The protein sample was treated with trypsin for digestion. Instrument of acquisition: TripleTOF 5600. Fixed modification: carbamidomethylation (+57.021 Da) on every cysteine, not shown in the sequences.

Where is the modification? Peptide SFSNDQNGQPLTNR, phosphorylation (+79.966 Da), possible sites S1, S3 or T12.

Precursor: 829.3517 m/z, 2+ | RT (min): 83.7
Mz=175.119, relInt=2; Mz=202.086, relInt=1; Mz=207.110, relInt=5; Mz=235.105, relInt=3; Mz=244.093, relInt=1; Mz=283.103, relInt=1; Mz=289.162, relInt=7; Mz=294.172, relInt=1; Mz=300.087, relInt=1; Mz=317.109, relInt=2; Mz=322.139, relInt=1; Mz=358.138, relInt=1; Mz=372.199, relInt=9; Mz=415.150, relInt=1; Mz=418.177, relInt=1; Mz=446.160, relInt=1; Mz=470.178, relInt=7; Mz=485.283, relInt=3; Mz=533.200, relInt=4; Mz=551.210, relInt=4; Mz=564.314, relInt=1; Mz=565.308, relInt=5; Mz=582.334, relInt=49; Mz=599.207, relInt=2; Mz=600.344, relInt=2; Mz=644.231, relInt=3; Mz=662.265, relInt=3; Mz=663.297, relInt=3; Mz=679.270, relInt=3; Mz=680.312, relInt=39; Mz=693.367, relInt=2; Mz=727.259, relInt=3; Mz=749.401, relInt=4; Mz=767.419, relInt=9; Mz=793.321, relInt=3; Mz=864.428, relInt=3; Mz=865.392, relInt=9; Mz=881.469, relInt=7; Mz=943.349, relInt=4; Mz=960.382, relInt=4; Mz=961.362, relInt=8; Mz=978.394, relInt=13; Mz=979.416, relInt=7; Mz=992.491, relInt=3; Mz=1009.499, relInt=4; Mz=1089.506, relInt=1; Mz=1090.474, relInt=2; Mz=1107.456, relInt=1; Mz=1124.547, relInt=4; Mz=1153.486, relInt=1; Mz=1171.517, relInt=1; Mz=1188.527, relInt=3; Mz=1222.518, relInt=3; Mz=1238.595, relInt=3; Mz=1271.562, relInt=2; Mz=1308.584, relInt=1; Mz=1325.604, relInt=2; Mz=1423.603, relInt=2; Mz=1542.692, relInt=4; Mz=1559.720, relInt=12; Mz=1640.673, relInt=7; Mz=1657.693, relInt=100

The observation of y5 at 680.312, y7 at 865.392 and b9 at 978.394 is consistent with T12 and inconsistent with S3. The site that agrees with y5 at 680.312, y7 at 865.392 and b9 at 978.394 is T12 and not S1. The modified residue is T12: SFSNDQNGQPLT(+79.97)NR.

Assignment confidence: 99%
Identified fragments:
- y1, 175.119
- a2, 207.110
- b2, 235.105
- internal DQ, 244.093
- y2, 289.162
- internal SND, 317.109
- b3, 322.139
- internal NDQ, 358.138
- y3-98, 372.199
- b4-18, 418.177
- y3, 470.178
- y4-98, 485.283
- b5-18, 533.200
- b5, 551.210
- y5-98, 582.334
- b6, 679.270
- y5, 680.312
- y7-98, 767.419
- b7, 793.321
- y7, 865.392
- y8-98, 881.469
- b9-18, 960.382
- b9-17, 961.362
- b9, 978.394
- y9-17, 1090.474
- y10-98, 1124.547
- b11, 1188.527
- y10, 1222.518
- y11-98, 1238.595
- b12-98, 1271.562
- y12-98, 1325.604
- y12, 1423.603
- parent, 1657.693